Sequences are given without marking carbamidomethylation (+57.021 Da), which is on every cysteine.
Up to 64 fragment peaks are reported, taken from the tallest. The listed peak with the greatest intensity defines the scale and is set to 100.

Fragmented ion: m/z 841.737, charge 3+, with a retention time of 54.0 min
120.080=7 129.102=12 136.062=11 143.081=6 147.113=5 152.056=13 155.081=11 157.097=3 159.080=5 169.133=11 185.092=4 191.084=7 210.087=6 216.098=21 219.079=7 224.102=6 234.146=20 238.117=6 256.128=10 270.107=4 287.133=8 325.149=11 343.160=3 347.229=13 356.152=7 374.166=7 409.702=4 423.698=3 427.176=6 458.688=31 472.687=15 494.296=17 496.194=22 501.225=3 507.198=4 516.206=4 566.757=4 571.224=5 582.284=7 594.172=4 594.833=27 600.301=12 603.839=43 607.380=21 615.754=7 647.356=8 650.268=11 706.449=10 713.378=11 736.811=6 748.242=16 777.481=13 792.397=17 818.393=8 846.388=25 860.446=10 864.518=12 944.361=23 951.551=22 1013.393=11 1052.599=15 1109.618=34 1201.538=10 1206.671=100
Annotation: y1 +K (147.11) | y2 +S (234.15) | y3 +L (347.23) | y4 +F (494.30) | y5 +L (607.38) | y6 +V (706.45) | y7 +A (777.48) | y8 +S (864.52) | y9 +S (951.55) | y10 +T (1052.60) | y11 +G (1109.62) | y12 +P (1206.67) | y12^2 (603.84) | y13^2 +S (647.36) | b2 +SM (219.08) | b4 +AH (427.18) | b5 +S[Phospho] (594.17) | b7 +PG (748.24) | b9 +PV (944.36) | b9^2 (472.69) | b10^2 +S (516.21) | b12^2 +QA (615.75) | y1-H2O (129.10) | y12-H2O^2 (594.83) | b5-H3PO4 (496.19) | b7-H3PO4 (650.27) | b8-H3PO4^2 (374.17) | b9-H3PO4 (846.39) | b9-H3PO4^2 (423.70) | b10-H2O (1013.39) | b10-H2O^2 (507.20) | b11-H2O^2 (571.22) | b12-H3PO4^2 (566.76) | a2 (191.08) | int. PG (155.08) | int. SP-CO (157.10) | int. SP (185.09) | int. SQ (216.10) | int. ASP-H2O (238.12) | int. ASP (256.13) | int. SQA (287.13) | int. SPGT (343.16) | imm(F) (120.08)
Matches:
  SMAHS[Phospho]PGPVSQASPGTSSAVLFLSK (firm)
Modifications: phosphorylation on S5
Elemental formula: C106H172N29O38PS
Explained intensity: 76%
Bonds covered: 19 of 24
From protein: [F-actin]-monooxygenase MICAL1 (MICAL1, Q8TDZ2)
Measured neutral mass: 2522.189 Da
Order not shown by the fragments: S1-M2, A3-H4, P6-G7, P8-V9, Q11-A12

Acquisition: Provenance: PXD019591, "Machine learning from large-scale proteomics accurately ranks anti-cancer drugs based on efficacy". The sample is from Homo sapiens. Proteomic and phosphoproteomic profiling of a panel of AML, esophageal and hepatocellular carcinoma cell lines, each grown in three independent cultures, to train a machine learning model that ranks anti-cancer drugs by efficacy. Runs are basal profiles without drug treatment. Digestion of the proteins employed trypsin. Spectra were acquired on Q Exactive Plus.